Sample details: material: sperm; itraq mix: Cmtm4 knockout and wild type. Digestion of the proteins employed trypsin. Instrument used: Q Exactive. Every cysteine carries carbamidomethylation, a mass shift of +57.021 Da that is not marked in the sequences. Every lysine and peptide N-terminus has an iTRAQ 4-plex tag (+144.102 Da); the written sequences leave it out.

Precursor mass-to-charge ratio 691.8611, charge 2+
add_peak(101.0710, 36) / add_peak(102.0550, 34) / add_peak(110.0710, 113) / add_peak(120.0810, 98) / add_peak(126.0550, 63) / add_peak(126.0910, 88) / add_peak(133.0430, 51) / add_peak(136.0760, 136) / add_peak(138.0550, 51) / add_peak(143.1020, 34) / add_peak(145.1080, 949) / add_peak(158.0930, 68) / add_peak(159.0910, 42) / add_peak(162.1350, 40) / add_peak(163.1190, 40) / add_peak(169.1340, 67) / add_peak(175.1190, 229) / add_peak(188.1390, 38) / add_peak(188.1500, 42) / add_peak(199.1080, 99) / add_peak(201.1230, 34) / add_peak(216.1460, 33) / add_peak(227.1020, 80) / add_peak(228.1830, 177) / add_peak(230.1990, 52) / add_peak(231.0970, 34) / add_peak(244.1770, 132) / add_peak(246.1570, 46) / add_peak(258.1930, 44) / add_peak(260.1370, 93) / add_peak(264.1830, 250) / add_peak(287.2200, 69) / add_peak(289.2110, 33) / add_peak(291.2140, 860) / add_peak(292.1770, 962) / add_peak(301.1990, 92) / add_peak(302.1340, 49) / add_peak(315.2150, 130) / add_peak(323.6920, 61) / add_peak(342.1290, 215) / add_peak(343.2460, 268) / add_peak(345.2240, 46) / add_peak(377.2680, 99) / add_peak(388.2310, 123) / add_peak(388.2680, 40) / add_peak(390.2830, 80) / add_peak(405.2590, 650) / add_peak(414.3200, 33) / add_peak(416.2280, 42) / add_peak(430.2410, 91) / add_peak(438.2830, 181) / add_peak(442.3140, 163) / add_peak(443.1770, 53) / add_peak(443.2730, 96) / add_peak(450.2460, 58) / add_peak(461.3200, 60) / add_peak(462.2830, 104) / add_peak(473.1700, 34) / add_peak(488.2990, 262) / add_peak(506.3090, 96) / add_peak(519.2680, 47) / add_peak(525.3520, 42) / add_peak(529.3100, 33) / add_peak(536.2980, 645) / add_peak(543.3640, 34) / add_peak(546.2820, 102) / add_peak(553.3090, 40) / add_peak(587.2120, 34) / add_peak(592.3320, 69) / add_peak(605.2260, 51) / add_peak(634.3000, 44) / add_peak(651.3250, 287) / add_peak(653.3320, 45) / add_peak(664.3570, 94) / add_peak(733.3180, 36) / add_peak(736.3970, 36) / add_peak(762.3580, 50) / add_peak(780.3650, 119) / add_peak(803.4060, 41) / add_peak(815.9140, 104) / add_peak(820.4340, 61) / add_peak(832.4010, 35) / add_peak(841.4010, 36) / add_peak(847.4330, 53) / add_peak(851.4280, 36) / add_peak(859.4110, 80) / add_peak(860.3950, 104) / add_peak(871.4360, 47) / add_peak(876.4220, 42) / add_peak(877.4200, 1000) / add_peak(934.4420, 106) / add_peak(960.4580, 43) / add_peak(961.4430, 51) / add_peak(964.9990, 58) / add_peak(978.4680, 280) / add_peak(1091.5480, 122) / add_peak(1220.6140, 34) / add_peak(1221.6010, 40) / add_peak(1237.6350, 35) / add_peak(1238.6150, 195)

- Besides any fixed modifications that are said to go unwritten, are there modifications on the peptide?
  No, nothing to report.

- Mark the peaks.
  y1 = 291.2140; y3 = 536.2980; y4 = 651.3250; y5 = 780.3650; y6 = 877.4200; y8 = 1091.5480; y8 2+ = 546.2820; b1 = 292.1770; b2 = 405.2590; b3 = 506.3090; b6 = 847.4330; b7 = 978.4680; y2-NH3 = 388.2310; y3-NH3 = 519.2680; y4-NH3 = 634.3000; y5-H2O = 762.3580; y6-H2O = 859.4110; y6-NH3 = 860.3950; y7-NH3 = 961.4430; b3-H2O = 488.2990; b7-H2O = 960.4580; a1 = 264.1830; a2 = 377.2680; int. TP = 199.1080; int. PE = 227.1020; int. PED = 342.1290; int. TPED = 443.1770; int. PEDM = 473.1700; int. PEDMN = 587.2120; imm(E) = 102.0550; imm(F) = 120.0810; cleaved tag = 145.1080

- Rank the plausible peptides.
  FITPEDMNK
Estimated confidence: 0.99
Alternative assignments: none

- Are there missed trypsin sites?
  No site was missed.

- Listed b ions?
  b1, b2, b3, b6 and b7.

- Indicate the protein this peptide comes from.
  Heat shock 70 kDa protein 4L (Hspa4l, P48722), residues 642 to 650.

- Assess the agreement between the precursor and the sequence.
  -5.7 ppm, based on a calculated m/z of 691.8650.